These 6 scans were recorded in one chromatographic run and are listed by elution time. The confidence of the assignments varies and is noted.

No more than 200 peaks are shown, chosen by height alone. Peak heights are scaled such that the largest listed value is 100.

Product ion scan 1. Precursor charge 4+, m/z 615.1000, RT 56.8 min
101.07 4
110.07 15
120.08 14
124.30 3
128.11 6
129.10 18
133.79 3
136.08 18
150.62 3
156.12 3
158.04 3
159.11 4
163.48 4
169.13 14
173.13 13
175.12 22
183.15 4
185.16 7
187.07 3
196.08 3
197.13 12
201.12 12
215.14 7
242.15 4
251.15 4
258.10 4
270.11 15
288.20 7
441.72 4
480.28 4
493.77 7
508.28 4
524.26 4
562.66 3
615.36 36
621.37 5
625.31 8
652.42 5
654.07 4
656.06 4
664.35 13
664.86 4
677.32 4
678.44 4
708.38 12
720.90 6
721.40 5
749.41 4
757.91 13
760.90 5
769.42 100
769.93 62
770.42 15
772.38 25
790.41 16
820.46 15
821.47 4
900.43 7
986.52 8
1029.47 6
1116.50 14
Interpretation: ALHSVLQAVPLNELRQQAAELR via the M+1 peak
P(correct): 90%
Close rivals: n/a
Explained intensity: 43%; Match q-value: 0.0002; Measured neutral mass: 2456.371 Da (M+1 peak)
Fragment annotation: 769.42 [y13^2] | 769.93 [y13^2 iso1] | 175.12 [y1] | 110.07 [imm. H] | 820.46 [b8] | 770.42 [y13^2 iso2] | 664.35 [y11^2] | 288.20 [y2] | 720.90 [y12^2] | 621.37 [b6] | 760.90 [y13-NH3^2] | 721.40 [y12^2 iso1] | 101.07 [imm. Q] | 508.28 [b5] | 821.47 [b8 iso1] | 749.41 [b7]

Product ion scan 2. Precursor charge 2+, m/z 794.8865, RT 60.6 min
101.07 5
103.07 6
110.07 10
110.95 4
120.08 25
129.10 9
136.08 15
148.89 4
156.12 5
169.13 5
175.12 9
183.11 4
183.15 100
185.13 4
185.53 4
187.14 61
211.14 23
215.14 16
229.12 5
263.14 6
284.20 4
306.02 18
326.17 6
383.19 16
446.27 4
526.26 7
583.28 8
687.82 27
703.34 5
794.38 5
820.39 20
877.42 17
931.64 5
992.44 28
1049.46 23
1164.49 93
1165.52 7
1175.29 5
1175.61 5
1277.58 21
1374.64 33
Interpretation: TIPIDGD(cam)FFSYTR
P(correct): 65%
Close rivals: n/a
Measured neutral mass: 1587.758 Da
Fragment annotation: 183.15 [internal IP-CO] | 1164.49 [y9] | 187.14 [a2] | 1374.64 [y11] | 992.44 [y7] | 687.82 [y11^2] | 120.08 [imm. F] | 1049.46 [y8] | 211.14 [internal IP] | 1277.58 [y10] | 820.39 [y6] | 215.14 [b2] | 383.19 [internal PIDG] | 136.08 [imm. Y] | 175.12 [y1] | 526.26 [y4] | 284.20 [a3]

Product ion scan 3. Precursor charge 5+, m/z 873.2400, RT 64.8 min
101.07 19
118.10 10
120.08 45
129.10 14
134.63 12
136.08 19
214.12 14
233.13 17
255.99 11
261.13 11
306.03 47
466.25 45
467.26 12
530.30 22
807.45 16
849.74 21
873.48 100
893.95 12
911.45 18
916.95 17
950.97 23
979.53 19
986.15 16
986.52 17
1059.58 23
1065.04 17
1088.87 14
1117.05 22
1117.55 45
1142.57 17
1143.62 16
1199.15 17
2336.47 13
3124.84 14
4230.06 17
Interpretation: RALQAYKLDPQC(cam)WGVNVQ(deam)PYSGSPANFAVYTALVEPHGR via the M+1 peak
P(correct): 40%
Close rivals: RALQAYKLDPQC(cam)WGVNVQPYSGSPANFAVYTALVEPHGR via the M+2 peak, probability 15%; RALQAYKLDPQC(cam)WGVN(deam)VQPYSGSPANFAVYTALVEPHGR via the M+1 peak, probability 5%
A deamidated peptide is hard to tell from a heavier isotope of the unmodified one.
Measured neutral mass: 4361.164 Da (M+1 peak)
Fragment annotation (first sequence): 120.08 [imm. F] | 1117.55 [y21^2 iso1] | 466.25 [y4] | 1059.58 [b9] | 950.97 [b16^2] | 530.30 [b9^2] | 1117.05 [y21^2] | 136.08 [imm. Y] | 979.53 [y9] | 101.07 [imm. Q] | 1142.57 [y10] | 1065.04 [b18^2] | 807.45 [y7] | 467.26 [y4 iso1] | 893.95 [b15^2]

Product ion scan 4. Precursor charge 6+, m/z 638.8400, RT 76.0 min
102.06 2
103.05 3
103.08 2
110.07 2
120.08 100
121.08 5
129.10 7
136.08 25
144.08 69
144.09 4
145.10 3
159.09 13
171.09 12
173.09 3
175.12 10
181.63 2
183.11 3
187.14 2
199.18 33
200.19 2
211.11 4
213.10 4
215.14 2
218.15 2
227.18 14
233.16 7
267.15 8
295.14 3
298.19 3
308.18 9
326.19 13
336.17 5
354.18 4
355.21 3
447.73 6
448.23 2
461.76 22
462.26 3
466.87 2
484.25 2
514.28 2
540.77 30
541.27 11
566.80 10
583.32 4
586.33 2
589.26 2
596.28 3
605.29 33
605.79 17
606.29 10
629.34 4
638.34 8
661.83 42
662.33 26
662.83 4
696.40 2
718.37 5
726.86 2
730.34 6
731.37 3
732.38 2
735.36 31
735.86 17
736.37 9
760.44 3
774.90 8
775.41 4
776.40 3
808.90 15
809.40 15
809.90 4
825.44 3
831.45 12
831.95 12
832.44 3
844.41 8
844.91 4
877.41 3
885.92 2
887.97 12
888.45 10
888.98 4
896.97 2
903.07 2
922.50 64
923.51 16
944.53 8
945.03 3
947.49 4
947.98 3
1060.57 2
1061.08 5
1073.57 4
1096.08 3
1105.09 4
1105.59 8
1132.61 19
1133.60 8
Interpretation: IITAESGKPLKEAHGEILYSAFFLEWFSEEARR via the M+3 peak
P(correct): 90%
Close rivals: n/a
Explained intensity: 60%; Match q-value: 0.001; Measured neutral mass: 3826.996 Da (M+3 peak)
Fragment annotation: 120.08 [imm. F] | 661.83 [y10^2] | 605.29 [y9^2] | 199.18 [a2] | 735.36 [y11^2] | 540.77 [y8^2] | 662.33 [y10^2 iso1] | 136.08 [imm. Y] | 735.86 [y11^2 iso1] | 605.79 [y9^2 iso1] | 809.40 [y12^2 iso1] | 808.90 [y12^2] | 227.18 [b2] | 159.09 [imm. W] | 831.45 [b16^2] | 831.95 [b16^2 iso1] | 541.27 [y8^2 iso1] | 175.12 [y1] | 606.29 [y9^2 iso2] | 736.37 [y11^2 iso2] | 638.34 [p^6] | 944.53 [b18^2] | 267.15 [internal FF-CO] | 1105.59 [b21^2 iso1] | 844.41 [y13^2] | 447.73 [y7^2] | 730.34 [y6-NH3] | 1061.08 [b20-NH3^2] | 121.08 [imm. F iso1] | 844.91 [y13^2 iso1] | 662.83 [y10^2 iso2] | 1105.09 [b21^2] | 809.90 [y12^2 iso2] | 145.10 [internal TA-CO] | 877.41 [y7-NH3] | 945.03 [b18^2 iso1] | 596.28 [y9-H2O^2] | 295.14 [internal FF] | 173.09 [internal TA] | 1096.08 [b21-H2O^2] | 832.44 [b16^2 iso2] | 1060.57 [b20-H2O^2] | 448.23 [y7^2 iso1] | 187.14 [internal IT-CO] | 200.19 [a2 iso1] | 215.14 [internal IT] | 110.07 [imm. H] | 102.06 [imm. E]

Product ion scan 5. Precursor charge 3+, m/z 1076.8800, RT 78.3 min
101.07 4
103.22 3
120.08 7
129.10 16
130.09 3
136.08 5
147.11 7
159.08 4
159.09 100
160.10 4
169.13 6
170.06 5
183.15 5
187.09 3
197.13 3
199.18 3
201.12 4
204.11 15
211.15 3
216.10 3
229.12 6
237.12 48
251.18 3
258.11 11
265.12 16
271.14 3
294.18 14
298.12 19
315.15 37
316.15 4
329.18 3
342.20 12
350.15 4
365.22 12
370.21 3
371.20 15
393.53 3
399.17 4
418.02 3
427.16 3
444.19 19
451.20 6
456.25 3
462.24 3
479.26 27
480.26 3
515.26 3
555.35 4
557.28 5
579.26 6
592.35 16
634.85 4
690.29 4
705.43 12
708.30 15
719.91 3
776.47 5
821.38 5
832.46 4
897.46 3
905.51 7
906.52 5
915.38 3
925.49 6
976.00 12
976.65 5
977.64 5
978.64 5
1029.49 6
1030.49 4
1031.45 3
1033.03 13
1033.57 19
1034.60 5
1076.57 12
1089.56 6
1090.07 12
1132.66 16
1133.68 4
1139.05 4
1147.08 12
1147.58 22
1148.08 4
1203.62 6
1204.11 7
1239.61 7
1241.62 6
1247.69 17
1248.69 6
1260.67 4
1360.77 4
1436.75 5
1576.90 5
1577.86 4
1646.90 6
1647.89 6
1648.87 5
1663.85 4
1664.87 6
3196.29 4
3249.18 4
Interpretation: TYWQELIDLNTGESTDIDVKEALINAFK via the M+2 peak
P(correct): 98%
Close rivals: n/a
Explained intensity: 70%; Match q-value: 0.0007; Measured neutral mass: 3227.618 Da (M+2 peak)
Fragment annotation: 159.09 [imm. W] | 237.12 [a2] | 315.15 [internal WQ] | 479.26 [y4] | 1147.58 [y21^2 iso1] | 444.19 [internal WQE] | 1247.69 [y11] | 265.12 [b2] | 592.35 [y5] | 1132.66 [y10] | 129.10 [y1-H2O] | 371.20 [internal QEL] | 708.30 [b5] | 294.18 [y2] | 1033.03 [y19^2] | 1147.08 [y21^2] | 705.43 [y6] | 342.20 [internal LID] | 365.22 [y3] | 976.00 [y18^2] | 258.11 [internal QE] | 147.11 [y1] | 905.51 [y8] | 120.08 [imm. F] | 1204.11 [y22^2 iso1] | 579.26 [b4] | 1089.56 [y20^2] | 925.49 [y17^2] | 229.12 [internal ID] | 1203.62 [y22^2] | 451.20 [b3] | 1248.69 [y11 iso1] | 1646.90 [y15-NH3] | 1647.89 [y15-NH3 iso1] | 136.08 [imm. Y] | 821.38 [b6] | 906.52 [y8 iso1] | 776.47 [y7] | 1148.08 [y21^2 iso2] | 1360.77 [y12] | 160.10 [imm. W iso1] | 101.07 [imm. Q] | 832.46 [y15^2] | 201.12 [internal ID-CO] | 159.08 [internal TG] | 350.15 [internal YW] | 690.29 [b5-H2O] | 216.10 [internal NT] | 130.09 [y1-NH3] | 456.25 [internal IDLN] | 462.24 [y4-NH3]

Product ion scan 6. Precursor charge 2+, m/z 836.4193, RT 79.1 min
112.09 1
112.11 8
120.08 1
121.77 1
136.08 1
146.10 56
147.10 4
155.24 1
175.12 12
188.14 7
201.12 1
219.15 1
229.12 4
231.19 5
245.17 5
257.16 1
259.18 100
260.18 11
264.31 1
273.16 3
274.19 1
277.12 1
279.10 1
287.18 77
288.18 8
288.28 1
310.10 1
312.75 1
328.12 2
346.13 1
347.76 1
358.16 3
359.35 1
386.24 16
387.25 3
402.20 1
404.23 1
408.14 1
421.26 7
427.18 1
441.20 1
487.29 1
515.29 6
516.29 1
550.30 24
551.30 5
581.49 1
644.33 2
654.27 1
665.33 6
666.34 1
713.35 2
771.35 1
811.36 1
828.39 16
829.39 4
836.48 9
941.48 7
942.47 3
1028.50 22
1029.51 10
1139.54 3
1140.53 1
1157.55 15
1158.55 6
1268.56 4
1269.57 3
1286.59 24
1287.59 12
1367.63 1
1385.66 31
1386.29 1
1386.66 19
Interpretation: (+26)-IFVEESIYDEFVR
P(correct): 85%
Close rivals: n/a
Explained intensity: 81%; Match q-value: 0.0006; Measured neutral mass: 1670.824 Da
Fragment annotation: 259.18 [a2] | 287.18 [b2] | 1385.66 [y11] | 1286.59 [y10] | 550.30 [y4] | 1028.50 [y8] | 1386.66 [y11 iso1] | 828.39 [y6] | 386.24 [b3] | 1157.55 [y9] | 175.12 [y1] | 1287.59 [y10 iso1] | 260.18 [a2 iso1] | 1029.51 [y8 iso1] | 288.18 [b2 iso1] | 112.11 [a1] | 941.48 [y7] | 421.26 [y3] | 515.29 [b4] | 1158.55 [y9 iso1] | 665.33 [y5] | 551.30 [y4 iso1] | 229.12 [internal VE] | 829.39 [y6 iso1] | 1139.54 [y9-H2O] | 358.16 [internal VEE] | 387.25 [b3 iso1] | 644.33 [b5] | 713.35 [b6-H2O] | 328.12 [internal EES-H2O] | 120.08 [imm. F] | 274.19 [y2] | 408.14 [internal YDE] | 257.16 [y2-NH3] | 201.12 [internal SI] | 279.10 [internal YD] | 1140.53 [y9-NH3] | 404.23 [y3-NH3] | 136.08 [imm. Y] | 346.13 [internal EES] | 487.29 [a4] | 811.36 [y6-NH3] | 112.09 [imm. R-NH3] | 277.12 [internal EF] | 516.29 [b4 iso1]

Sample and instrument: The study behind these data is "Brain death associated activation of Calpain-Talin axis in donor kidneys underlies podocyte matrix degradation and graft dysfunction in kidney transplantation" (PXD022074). The sample was prepared from Homo sapiens. The sample: run type: fraction series; material: kidney cortex biopsy, pooled; fraction: gel slice 13. Proteolysis was carried out with trypsin. Spectra were acquired on Q Exactive HF.